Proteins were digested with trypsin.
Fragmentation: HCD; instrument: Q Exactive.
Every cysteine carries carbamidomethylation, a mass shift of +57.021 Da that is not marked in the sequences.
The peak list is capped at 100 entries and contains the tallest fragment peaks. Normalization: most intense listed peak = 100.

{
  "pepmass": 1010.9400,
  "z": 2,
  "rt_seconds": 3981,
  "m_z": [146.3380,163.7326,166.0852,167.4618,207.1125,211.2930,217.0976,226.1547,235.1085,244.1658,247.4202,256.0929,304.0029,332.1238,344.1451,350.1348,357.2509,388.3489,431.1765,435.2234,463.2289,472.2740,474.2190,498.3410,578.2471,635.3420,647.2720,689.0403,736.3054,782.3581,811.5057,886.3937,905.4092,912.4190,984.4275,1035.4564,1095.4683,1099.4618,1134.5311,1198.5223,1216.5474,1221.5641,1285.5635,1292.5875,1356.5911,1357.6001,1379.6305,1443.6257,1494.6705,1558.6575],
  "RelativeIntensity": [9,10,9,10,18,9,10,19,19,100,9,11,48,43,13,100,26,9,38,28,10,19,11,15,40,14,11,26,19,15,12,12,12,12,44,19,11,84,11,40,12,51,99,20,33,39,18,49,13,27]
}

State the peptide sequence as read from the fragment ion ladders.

The precursor sits at m/z 1010.9400 with charge 2+, so the neutral mass is 2019.865 Da.

For the y series, read from the C-terminus and start from water plus a proton (19.018):
y2 244.1658: +225.1480 = perhaps K + P (order unknown)
y3 357.2509: +113.0851 = L/I
y4 472.2740: +115.0231 = D
y5 635.3420: +163.0680 = Y
y(n) 984.4275: +349.0855 = residues not identified by this step
y(n) 1099.4618: +115.0343 = D
y(n) 1198.5223: +99.0605 = V
y(n) 1285.5635: +87.0412 = S
y(n) 1356.5911: +71.0276 = A
y(n) 1443.6257: +87.0346 = S
y(n) 1558.6575: +115.0318 = D
From the final y ion to the whole peptide (MH+): 462.22 = residues not identified by this step

The b series goes from the N-terminus, and its starting value is a proton (1.007):
b2 235.1085: +234.1012 = perhaps A + Y, or F + S, or H + P (order unknown)
b3 350.1348: +115.0263 = D
b5 578.2471: +228.1123 = perhaps D + L/I, or E + V, or M + P (order unknown)
b7 736.3054: +158.0583 = perhaps A + S, or G + T (order unknown)

Given the precursor mass, the b ion at 350.1348 and the y ion at 1558.6575 break bonds that are 113.09 apart: L/I

What the steps support is <234.1012>DLDSASVD<349.0855>YDL<225.1480>; they leave the rest open. Each L may be isoleucine.

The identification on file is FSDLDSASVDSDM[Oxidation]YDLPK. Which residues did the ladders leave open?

234.1012 = FS (calculated 234.100)
349.0855 = SDM[Oxidation] (calculated 349.094)
225.1480 = PK (calculated 225.148)
The whole peptide comes to 2019.862 Da, against 2019.865 measured.

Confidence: 99%
Labelled peaks: a2 (207.1125) | b2-H2O (217.0976) | y2-H2O (226.1547) | b2 (235.1085) | y2 (244.1658) | b3-H2O (332.1238) | DLD internal (344.1451) | b3 (350.1348) | y3 (357.2509) | SDLD internal (431.1765) | y4 (472.2740) | b5 (578.2471) | y5 (635.3420) | b6-H2O (647.2720) | b7 (736.3054) | y8 (984.4275) | y9-CH4SO (1035.4564) | y9 (1099.4618) | y10-CH4SO (1134.5311) | y10 (1198.5223) | y11-CH4SO (1221.5641) | y11 (1285.5635) | y12 (1356.5911) | y12 iso1 (1357.6001) | y13-CH4SO (1379.6305) | y13 (1443.6257) | y14 (1558.6575)